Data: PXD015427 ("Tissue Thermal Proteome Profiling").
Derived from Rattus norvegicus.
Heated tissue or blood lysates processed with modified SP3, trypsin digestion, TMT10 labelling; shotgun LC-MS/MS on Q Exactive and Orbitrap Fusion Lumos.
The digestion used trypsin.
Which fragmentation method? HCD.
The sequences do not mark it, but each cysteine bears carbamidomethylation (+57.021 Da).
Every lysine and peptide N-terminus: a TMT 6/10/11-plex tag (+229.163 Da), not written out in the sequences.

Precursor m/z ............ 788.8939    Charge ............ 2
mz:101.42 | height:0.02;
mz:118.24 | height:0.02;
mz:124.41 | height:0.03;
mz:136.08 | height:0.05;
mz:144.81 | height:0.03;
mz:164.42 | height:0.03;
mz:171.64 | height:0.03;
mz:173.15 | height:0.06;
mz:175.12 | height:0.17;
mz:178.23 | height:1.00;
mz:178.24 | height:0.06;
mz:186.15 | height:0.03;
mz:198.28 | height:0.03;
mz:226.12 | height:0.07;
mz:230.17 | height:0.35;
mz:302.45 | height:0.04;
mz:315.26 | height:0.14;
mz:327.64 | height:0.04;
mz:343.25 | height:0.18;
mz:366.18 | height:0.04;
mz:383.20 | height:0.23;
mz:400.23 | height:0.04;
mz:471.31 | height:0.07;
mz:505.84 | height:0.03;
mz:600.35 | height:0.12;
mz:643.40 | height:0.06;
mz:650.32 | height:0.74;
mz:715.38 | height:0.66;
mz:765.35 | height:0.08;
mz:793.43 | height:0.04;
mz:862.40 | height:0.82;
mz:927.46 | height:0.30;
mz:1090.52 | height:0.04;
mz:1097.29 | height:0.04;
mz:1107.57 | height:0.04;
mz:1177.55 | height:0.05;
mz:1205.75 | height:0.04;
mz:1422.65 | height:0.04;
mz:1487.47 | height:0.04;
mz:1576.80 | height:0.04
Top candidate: LQEDPN[+0.9840]YSPQR
Certainty: confident, 99%
Elemental formula: C65[13C]4H106N17[15N]O24; Bonds covered: 9 of 10; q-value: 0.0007; Order not shown by the fragments: P9-Q10
What each peak is: immonium Y (136.08); y1 (175.12); internal PQ (226.12); whole tag (230.17); a1 (315.26); b1 (343.25); y3-NH3 (383.20); y3 (400.23); b2 (471.31); b3 (600.35); y5 (650.32); b4 (715.38); y6 (765.35); y7 (862.40); b6 (927.46); b7 (1090.52); b8 (1177.55)